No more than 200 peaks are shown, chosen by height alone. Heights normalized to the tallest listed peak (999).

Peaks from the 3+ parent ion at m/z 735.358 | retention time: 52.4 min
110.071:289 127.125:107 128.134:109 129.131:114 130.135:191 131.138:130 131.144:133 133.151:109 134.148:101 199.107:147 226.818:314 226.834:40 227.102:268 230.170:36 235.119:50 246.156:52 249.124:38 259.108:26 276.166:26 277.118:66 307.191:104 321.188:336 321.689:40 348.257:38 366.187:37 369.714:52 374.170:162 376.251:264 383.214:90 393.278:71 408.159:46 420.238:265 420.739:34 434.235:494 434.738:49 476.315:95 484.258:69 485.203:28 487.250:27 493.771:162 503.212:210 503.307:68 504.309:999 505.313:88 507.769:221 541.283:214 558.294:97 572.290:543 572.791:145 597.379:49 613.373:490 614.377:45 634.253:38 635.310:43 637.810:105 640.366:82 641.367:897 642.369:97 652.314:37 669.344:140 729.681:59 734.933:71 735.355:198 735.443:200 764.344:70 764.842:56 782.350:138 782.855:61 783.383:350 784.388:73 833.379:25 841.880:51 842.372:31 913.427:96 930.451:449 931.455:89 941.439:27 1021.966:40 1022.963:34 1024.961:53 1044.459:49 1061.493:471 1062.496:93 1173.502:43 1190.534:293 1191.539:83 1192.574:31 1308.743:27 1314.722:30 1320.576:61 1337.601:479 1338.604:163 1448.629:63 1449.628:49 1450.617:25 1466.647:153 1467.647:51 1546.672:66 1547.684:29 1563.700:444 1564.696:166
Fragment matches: y2+ at 246.156; y3+ at 383.214; y4+ at 484.258; y5+ at 541.283; y6+ at 669.344; y7+ at 783.383; y8+ at 930.451; y9+ at 1061.493; y10+ at 1190.534; y11+ at 1337.601; y12+ at 1466.647; y13+ at 1563.700; y13++ at 782.350; b1+ at 376.251; b2+ at 504.309; b3+ at 641.367; b3++ at 321.188; b4++ at 369.714; b5++ at 434.235; b6++ at 507.769; b7++ at 572.290; b8++ at 637.810; y3-NH3+ at 366.187; y6-NH3+ at 652.314; y8-NH3+ at 913.427; y9-NH3+ at 1044.459; y10-NH3+ at 1173.502; y11-NH3+ at 1320.576; y12-H2O+ at 1448.629; y13-NH3+ at 1546.672; y14-H2O++ at 841.880; a1+ at 348.257; a2+ at 476.315; a3+ at 613.373; parent-NH3+++ at 729.681; parent+++ at 735.355; int. PE-CO at 199.107; int. PE at 227.102; int. HP at 235.119; int. EF-CO at 249.124; int. EF-H2O at 259.108; int. EF at 277.118; int. PEF at 374.170; int. FEM at 408.159; int. PEFE at 503.212; int. PEFEM at 634.253; imm(H) at 110.071; tag reporter at 127.125; tag reporter at 128.134; tag reporter at 129.131; tag reporter at 130.135; tag reporter at 131.138; tag reporter at 131.144; tag reporter at 133.151; tag reporter at 134.148; b3++ iso1 at 321.689; b5++ iso1 at 434.738; b2+ iso1 at 505.313; b7++ iso1 at 572.791; a3+ iso1 at 614.377; b3+ iso1 at 642.369; y13++ iso1 at 782.855; y7+ iso1 at 784.388; y8+ iso1 at 931.455; y9+ iso1 at 1062.496; y10+ iso1 at 1191.539; y11+ iso1 at 1338.604; y12-H2O+ iso1 at 1449.628; y12+ iso1 at 1467.647; y13-NH3+ iso1 at 1547.684; y13+ iso1 at 1564.696
Proposed sequence: (tmtpro)-AQHPEFEMFNQGTHAR, 0.99
Formula: C90[13C]7H143N27[15N]2O28S
Explained intensity: 85%
Protein: nitrite reductase (cytochrome; ammonia-forming) (nrfA, Q6MJF3)
Species: Bdellovibrio bacteriovorus
Precursor neutral mass: 2203.052 Da
Residues the ladder does not order: A15-R16

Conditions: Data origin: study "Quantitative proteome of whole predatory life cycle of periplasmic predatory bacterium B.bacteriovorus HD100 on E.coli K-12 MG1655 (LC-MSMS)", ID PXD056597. Source species: Bdellovibrio bacteriovorus HD100. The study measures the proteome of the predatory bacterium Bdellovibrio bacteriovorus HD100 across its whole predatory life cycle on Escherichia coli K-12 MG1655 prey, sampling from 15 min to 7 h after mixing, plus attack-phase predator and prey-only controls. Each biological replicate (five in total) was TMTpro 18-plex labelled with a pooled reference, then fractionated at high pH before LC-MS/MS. Sample details: strain: HD100 and K-12 MG1655; material: cell pellet; genotype: wild type; medium: Ca/HEPES buffer. Enzyme used for proteolysis: trypsin. Source instrument: Orbitrap Fusion Lumos.